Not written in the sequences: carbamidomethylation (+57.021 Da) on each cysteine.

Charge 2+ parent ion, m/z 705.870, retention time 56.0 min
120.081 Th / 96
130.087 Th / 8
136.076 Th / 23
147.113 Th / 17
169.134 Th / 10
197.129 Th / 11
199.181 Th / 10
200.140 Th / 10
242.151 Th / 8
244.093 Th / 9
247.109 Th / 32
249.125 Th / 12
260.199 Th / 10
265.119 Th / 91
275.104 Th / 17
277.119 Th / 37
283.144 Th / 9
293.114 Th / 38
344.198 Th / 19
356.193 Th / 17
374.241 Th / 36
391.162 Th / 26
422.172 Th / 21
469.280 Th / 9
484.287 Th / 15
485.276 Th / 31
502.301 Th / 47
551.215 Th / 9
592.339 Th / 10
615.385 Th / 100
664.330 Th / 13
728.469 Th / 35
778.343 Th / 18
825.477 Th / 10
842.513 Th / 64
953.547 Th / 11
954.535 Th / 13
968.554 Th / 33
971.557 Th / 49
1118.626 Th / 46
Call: EYFENIIQNLK [0.99]
Molecular formula: C65H99N15O20
Source protein: Neprilysin (MME, P08473)
Species: Homo sapiens
Residues the ladder does not order: E1-Y2
Ions assigned: {"120.081": "immonium F", "130.087": "y1-NH3", "136.076": "immonium Y", "147.113": "y1", "242.151": "internal-IQ", "244.093": "internal-EN", "249.125": "internal-FE-CO", "260.199": "y2", "265.119": "a2", "275.104": "b2-H2O", "277.119": "internal-FE", "293.114": "b2", "356.193": "internal-IQN", "374.241": "y3", "391.162": "internal-FEN", "422.172": "b3-H2O", "469.280": "internal-NIIQ", "484.287": "y4-H2O", "485.276": "y4-NH3", "502.301": "y4", "551.215": "b4-H2O", "615.385": "y5", "728.469": "y6", "778.343": "b6-H2O", "842.513": "y7", "953.547": "y8-H2O", "954.535": "y8-NH3", "971.557": "y8", "1118.626": "y9"}

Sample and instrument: Sample from Homo sapiens. The fragmentation method was HCD.